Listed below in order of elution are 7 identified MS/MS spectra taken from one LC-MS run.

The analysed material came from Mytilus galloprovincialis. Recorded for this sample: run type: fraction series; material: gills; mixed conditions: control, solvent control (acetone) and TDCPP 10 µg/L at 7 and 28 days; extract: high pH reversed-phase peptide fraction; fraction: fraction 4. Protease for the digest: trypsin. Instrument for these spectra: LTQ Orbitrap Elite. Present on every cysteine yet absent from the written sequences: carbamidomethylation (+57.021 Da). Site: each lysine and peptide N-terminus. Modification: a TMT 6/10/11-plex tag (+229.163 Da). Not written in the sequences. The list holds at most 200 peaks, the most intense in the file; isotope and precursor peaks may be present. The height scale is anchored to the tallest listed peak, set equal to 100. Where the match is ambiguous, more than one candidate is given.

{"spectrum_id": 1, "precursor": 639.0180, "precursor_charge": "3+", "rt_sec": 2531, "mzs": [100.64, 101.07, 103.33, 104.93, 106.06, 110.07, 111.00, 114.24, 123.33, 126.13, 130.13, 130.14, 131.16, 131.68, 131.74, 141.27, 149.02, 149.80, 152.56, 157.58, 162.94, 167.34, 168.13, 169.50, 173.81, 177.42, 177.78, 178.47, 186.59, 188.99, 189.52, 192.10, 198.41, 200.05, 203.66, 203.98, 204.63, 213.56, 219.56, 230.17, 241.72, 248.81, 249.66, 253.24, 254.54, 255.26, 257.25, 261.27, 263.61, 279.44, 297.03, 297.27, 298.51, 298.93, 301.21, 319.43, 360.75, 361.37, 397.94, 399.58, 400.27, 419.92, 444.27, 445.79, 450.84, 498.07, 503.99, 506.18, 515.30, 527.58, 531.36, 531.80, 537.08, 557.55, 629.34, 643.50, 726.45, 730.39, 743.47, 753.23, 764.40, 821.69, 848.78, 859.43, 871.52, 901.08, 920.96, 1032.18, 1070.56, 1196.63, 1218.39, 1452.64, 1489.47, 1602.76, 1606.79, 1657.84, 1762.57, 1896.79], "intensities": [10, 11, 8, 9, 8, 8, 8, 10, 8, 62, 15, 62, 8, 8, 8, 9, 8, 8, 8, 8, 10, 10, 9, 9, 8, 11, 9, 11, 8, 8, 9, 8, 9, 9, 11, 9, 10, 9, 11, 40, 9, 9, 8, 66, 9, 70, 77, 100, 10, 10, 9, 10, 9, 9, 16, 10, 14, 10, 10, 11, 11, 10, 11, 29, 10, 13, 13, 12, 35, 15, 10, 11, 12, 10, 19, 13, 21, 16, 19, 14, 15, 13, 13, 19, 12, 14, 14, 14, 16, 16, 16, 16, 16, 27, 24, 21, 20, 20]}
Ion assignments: 101.07 = immonium Q; 126.13 = tag reporter; 130.13 = tag reporter; 130.14 = tag reporter; 230.17 = cleaved tag; 301.21 = b1; 400.27 = b2; 515.30 = b3; 629.34 = b4; 726.45 = y4-NH3; 730.39 = b5; 743.47 = y4; 859.43 = b6
Leading candidate: AVDNTENQAPNKR (strong, 90%)
Elemental formula: C74[13C]8H137N23[15N]2O27
Theoretical neutral mass: 1914.0325 Da
Mass error: -0.2 ppm
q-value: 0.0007
Observed mass: 1914.032 Da

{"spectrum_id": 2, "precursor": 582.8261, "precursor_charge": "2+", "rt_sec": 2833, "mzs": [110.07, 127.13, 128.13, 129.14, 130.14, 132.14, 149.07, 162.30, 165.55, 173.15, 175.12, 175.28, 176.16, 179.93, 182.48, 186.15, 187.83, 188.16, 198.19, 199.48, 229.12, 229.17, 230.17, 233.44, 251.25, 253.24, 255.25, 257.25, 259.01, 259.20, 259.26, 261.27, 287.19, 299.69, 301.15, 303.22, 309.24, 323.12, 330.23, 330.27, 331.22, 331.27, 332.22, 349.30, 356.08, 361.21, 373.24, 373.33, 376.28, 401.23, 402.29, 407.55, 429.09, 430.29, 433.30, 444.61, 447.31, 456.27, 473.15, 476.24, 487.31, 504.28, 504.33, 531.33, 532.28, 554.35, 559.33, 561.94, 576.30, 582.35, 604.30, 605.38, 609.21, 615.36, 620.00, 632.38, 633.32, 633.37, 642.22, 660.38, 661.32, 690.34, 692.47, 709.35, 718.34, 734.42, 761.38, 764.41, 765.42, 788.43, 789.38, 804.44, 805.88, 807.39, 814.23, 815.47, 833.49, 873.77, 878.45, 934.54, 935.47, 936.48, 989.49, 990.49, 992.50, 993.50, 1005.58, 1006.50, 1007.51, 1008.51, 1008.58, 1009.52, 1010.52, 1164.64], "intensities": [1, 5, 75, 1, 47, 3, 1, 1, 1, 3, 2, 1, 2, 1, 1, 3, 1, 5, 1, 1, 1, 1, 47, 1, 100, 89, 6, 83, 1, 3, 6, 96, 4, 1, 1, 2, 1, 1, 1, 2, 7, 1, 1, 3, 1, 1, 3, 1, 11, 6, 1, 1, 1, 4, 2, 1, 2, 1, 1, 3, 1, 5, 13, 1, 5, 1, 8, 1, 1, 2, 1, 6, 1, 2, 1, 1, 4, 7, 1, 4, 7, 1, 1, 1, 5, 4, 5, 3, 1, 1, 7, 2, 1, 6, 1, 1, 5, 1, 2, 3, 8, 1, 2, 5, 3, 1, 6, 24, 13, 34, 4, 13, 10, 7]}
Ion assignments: 127.13 = tag reporter; 128.13 = tag reporter; 129.14 = tag reporter; 130.14 = tag reporter; 230.17 = cleaved tag; 259.20 = a1; 287.19 = b1; 373.24 = a2; 376.28 = y1; 401.23 = b2; 430.29 = y2-NH3; 447.31 = y2; 487.31 = y3-NH3; 504.28 = a3; 504.33 = y3; 532.28 = b3; 615.36 = y4-H2O; 633.32 = a4; 633.37 = y4; 661.32 = b4; 690.34 = a5; 718.34 = b5; 761.38 = a6; 764.41 = y5; 765.42 = y5 13C; 789.38 = b6; 878.45 = y6; 1164.64 = prec
Leading candidate: GNMEGAK (strong, 90%)
Elemental formula: C43[13C]8H87N11[15N]2O15S
Theoretical neutral mass: 1163.6374 Da
Mass error: +0.2 ppm
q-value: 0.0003
Observed mass: 1163.638 Da

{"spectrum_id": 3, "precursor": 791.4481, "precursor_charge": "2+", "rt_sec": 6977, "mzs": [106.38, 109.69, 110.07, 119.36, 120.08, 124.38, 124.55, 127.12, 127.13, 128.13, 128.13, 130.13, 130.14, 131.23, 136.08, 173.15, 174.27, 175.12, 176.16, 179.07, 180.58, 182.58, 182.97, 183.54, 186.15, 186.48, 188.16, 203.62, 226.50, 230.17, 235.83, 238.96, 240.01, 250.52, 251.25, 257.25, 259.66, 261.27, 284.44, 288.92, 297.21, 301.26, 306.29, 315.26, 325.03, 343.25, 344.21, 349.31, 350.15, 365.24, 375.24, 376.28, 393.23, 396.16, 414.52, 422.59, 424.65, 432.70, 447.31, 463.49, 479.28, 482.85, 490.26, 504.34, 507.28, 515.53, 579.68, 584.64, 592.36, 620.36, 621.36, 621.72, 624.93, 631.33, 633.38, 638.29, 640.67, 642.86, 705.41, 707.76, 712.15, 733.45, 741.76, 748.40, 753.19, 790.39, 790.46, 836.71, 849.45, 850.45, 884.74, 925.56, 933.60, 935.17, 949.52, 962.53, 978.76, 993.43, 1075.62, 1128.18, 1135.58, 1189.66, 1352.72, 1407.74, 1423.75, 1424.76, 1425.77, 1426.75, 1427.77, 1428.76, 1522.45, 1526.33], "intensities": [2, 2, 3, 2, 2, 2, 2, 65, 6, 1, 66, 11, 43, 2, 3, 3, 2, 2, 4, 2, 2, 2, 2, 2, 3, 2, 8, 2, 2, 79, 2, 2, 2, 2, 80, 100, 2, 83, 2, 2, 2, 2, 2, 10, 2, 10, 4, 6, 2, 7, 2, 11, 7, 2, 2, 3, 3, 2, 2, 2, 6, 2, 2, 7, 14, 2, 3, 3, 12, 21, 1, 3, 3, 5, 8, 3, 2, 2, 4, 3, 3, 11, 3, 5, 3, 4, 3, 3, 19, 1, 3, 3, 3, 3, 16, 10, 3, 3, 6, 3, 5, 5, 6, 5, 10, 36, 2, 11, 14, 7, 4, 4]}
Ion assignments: 127.12 = tag reporter; 127.13 = tag reporter; 128.13 = tag reporter; 128.13 = tag reporter; 130.13 = tag reporter; 130.14 = tag reporter; 136.08 = immonium Y; 230.17 = cleaved tag; 365.24 = a1; 376.28 = y1; 393.23 = b1; 447.31 = y2; 479.28 = a2; 504.34 = y3; 507.28 = b2; 592.36 = a3; 620.36 = b3; 621.36 = b3 13C; 633.38 = y4; 733.45 = b4; 748.40 = y5; 849.45 = y6; 850.45 = y6 13C; 949.52 = b6; 962.53 = y7; 1075.62 = y8; 1135.58 = b8; 1189.66 = y9
Leading candidate: YNLITDEGAK (very strong, 99%)
Elemental formula: C65[13C]8H118N14[15N]2O22
Theoretical neutral mass: 1580.8816 Da
Mass error: +0.1 ppm
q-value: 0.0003
Observed mass: 1580.882 Da

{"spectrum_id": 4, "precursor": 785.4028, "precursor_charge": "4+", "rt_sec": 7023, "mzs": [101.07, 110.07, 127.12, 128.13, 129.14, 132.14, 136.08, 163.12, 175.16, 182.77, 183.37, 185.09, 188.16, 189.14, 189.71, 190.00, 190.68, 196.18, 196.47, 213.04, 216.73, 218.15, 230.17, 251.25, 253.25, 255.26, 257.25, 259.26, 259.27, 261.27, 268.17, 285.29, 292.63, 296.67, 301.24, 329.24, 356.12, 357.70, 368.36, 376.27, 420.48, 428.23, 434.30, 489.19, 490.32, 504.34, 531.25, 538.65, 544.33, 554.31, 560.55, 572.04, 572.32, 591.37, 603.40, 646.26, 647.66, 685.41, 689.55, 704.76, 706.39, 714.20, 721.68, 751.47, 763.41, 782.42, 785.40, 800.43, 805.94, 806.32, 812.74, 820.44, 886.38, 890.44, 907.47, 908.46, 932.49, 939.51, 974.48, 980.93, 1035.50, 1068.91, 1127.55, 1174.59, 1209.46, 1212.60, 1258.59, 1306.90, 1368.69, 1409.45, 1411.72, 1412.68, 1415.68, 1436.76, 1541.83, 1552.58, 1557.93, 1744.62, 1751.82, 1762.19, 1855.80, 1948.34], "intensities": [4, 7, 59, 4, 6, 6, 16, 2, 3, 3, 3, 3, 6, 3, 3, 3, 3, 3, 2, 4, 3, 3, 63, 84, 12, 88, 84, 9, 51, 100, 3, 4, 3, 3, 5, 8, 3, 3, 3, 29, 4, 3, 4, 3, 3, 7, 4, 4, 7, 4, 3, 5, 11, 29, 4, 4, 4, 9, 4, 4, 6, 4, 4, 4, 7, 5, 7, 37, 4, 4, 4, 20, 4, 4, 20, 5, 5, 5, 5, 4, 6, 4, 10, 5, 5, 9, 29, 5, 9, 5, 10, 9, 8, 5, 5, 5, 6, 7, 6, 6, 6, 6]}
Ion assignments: 101.07 = immonium Q; 127.12 = tag reporter; 128.13 = tag reporter; 129.14 = tag reporter; 136.08 = immonium Y; 230.17 = cleaved tag; 301.24 = a1; 329.24 = b1; 376.27 = y1; 504.34 = y2; 544.33 = a3; 554.31 = b3-H2O; 572.32 = b3; 591.37 = y3; 685.41 = b4; 706.39 = y4; 763.41 = y5; 782.42 = b5-H2O; 785.40 = prec^4; 800.43 = b5; 820.44 = y6; 890.44 = y7-NH3; 907.47 = y7; 932.49 = b15-NH3^2; 939.51 = b6-NH3; 1127.55 = y9; 1212.60 = b9-NH3; 1258.59 = y10
Leading candidate: VNELDREGSAVLRPDMGYSGGDSQK (very strong, 99%)
Elemental formula: C126[13C]8H218N36[15N]2O46S
Theoretical neutral mass: 3137.5817 Da
Mass error: +0.1 ppm
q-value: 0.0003
Observed mass: 3137.582 Da

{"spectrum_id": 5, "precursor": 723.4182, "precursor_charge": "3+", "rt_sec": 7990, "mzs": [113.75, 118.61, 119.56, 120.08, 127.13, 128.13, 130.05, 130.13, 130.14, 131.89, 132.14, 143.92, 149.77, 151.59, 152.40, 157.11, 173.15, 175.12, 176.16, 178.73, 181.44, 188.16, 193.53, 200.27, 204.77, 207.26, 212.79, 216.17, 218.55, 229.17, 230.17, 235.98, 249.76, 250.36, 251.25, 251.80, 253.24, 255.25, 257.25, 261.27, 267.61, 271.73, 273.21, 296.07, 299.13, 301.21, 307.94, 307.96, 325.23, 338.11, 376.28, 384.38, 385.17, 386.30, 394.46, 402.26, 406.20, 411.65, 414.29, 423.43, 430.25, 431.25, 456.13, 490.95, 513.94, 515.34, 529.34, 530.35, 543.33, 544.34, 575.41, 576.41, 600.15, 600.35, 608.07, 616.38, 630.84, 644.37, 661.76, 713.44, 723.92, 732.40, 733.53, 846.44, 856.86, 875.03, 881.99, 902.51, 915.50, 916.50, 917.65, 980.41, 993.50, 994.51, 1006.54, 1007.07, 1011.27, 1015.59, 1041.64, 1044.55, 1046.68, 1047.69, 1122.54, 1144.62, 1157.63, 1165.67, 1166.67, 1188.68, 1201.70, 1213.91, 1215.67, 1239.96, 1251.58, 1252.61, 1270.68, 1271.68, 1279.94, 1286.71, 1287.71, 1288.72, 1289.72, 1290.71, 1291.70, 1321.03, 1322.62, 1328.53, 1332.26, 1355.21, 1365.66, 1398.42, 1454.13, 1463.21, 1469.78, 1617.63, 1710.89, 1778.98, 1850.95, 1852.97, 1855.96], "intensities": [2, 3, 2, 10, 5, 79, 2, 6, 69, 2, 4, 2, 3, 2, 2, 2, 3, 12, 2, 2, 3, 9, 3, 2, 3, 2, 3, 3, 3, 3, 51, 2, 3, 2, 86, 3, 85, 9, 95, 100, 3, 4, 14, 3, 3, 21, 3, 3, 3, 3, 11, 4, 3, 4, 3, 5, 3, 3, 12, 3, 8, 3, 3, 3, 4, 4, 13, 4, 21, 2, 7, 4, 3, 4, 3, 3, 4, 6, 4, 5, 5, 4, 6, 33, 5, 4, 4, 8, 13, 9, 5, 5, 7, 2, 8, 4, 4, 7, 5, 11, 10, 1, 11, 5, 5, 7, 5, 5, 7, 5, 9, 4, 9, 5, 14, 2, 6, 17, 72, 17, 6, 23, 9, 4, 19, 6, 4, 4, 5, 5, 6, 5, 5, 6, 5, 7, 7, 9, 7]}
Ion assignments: 120.08 = immonium F; 127.13 = tag reporter; 128.13 = tag reporter; 130.13 = tag reporter; 130.14 = tag reporter; 230.17 = cleaved tag; 273.21 = a1; 301.21 = b1; 376.28 = y1; 386.30 = a2; 414.29 = b2; 515.34 = a3; 543.33 = b3; 544.34 = b3 13C; 616.38 = a4; 644.37 = b4; 733.53 = y2; 846.44 = b6; 917.65 = y4; 993.50 = b7; 994.51 = b7 13C; 1046.68 = y5; 1047.69 = y5 13C; 1122.54 = b8; 1251.58 = b9; 1322.62 = b10
Leading candidate: ALETSDFEEAIKK (very strong, 99%)
Elemental formula: C89[13C]12H165N18[15N]3O30
Theoretical neutral mass: 2167.2345 Da
Mass error: -0.8 ppm
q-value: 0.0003
Observed mass: 2167.233 Da

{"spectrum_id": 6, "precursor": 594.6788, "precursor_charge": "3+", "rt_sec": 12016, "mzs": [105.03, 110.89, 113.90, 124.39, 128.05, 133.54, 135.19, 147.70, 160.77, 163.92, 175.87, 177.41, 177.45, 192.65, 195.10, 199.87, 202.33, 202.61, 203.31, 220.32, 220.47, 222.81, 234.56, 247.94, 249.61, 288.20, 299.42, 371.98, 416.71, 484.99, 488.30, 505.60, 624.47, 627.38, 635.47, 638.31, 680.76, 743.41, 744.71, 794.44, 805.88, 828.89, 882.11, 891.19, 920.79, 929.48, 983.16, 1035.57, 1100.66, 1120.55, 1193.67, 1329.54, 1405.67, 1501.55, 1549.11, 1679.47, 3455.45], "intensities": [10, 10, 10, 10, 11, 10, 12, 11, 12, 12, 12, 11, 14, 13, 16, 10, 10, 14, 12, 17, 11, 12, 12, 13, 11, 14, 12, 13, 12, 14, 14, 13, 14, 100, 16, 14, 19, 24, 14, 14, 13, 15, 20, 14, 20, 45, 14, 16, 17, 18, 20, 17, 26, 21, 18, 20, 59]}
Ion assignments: 288.20 = y2; 627.38 = y5; 743.41 = b5; 929.48 = b7; 1193.67 = y11-H2O
Leading candidate: IDLGDEGLIPLEIR (strong, 90%)
Elemental formula: C77[13C]4H137N18[15N]O25
Theoretical neutral mass: 1781.0138 Da
Mass error: +0.5 ppm
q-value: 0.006
Observed mass: 1781.015 Da

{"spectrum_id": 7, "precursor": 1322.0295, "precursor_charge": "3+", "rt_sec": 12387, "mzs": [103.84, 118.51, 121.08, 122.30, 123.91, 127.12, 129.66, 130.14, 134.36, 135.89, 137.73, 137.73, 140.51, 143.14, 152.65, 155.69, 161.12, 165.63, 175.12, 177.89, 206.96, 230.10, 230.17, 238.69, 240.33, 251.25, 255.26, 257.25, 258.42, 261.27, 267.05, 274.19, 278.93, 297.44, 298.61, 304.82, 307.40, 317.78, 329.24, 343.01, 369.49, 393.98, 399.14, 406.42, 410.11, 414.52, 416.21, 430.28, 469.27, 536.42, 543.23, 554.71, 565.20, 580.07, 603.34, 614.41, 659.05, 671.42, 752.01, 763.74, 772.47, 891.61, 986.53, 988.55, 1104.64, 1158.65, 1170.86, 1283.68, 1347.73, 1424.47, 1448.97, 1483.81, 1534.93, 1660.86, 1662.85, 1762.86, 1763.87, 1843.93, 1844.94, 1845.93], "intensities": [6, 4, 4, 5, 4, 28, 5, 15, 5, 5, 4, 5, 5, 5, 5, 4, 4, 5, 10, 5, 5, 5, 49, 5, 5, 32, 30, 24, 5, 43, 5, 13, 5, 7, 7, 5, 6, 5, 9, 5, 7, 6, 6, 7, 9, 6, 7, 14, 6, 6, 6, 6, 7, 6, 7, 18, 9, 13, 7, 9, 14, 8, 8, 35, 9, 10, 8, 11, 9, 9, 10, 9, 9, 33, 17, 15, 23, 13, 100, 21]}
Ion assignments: 127.12 = tag reporter; 130.14 = tag reporter; 175.12 = y1; 230.17 = cleaved tag; 274.19 = y2; 329.24 = b1; 430.28 = b2; 603.34 = y5; 614.41 = b4; 671.42 = b5; 772.47 = b6; 988.55 = b8; 1104.64 = y9; 1158.65 = b10; 1347.73 = y11; 1660.86 = y14; 1762.86 = b15; 1763.87 = b15 13C; 1844.94 = y16; 1845.93 = y16 13C
Leading candidate: VTLAGTTDVACEVTDKPSPSENEIQFILSEVR (strong, 90%)
Elemental formula: C166[13C]8H285N41[15N]2O59S
Theoretical neutral mass: 3963.0553 Da
Mass error: +2.9 ppm
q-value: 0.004
Observed mass: 3963.067 Da